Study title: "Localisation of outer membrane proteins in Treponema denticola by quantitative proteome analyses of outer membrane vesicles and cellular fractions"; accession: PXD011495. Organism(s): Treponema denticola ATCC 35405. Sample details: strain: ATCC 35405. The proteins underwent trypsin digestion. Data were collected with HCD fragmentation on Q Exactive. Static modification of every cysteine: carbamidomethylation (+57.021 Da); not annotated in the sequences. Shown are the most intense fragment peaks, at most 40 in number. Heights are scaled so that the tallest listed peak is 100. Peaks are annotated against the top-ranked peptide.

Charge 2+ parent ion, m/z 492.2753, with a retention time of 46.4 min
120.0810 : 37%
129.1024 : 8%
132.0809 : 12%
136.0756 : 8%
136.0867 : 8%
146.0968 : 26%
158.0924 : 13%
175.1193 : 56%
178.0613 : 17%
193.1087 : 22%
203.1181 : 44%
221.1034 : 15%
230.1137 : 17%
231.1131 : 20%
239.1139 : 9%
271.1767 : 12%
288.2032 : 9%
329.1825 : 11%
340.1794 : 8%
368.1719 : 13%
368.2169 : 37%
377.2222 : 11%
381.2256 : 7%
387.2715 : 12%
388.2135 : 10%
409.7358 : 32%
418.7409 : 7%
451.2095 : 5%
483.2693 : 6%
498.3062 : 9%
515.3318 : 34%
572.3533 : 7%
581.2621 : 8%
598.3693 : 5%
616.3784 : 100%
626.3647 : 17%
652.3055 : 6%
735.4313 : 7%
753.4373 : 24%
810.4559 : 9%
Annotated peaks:
m/z 175.1193: y1 +R
m/z 288.2032: y2 +L
m/z 387.2715: y3 +V
m/z 515.3318: y4 +Q
m/z 616.3784: y5 +T
m/z 753.4373: y6 +H
m/z 377.2222: y6^2+
m/z 810.4559: y7 +G
m/z 231.1131: b2 +[+26.0157]-FG
m/z 368.1719: b3 +H
m/z 158.0924: y1-NH3
m/z 271.1767: y2-NH3
m/z 498.3062: y4-NH3
m/z 598.3693: y5-H2O
m/z 735.4313: y6-H2O
m/z 368.2169: y6-H2O^2+
m/z 451.2095: b4-H2O
m/z 146.0968: a1
m/z 203.1181: a2
m/z 340.1794: a3
m/z 483.2693: parent-H2O^2+
m/z 221.1034: int(HT-H2O)
m/z 230.1137: int(TQ)
m/z 239.1139: int(HT)
m/z 329.1825: int(TQV)
m/z 120.0810: imm. F
What it could be:
- [+26.0157]-FGHTQVLR (high)
Calculated mass: 982.5348 Da; Mass error: +1.2 ppm; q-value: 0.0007; Protein: Flagellar filament outer layer protein (flaA, Q73M00); Position in protein: 318-325; Taxon: Treponema denticola; Observed mass: 982.536 Da; Residues whose order the peaks leave open: none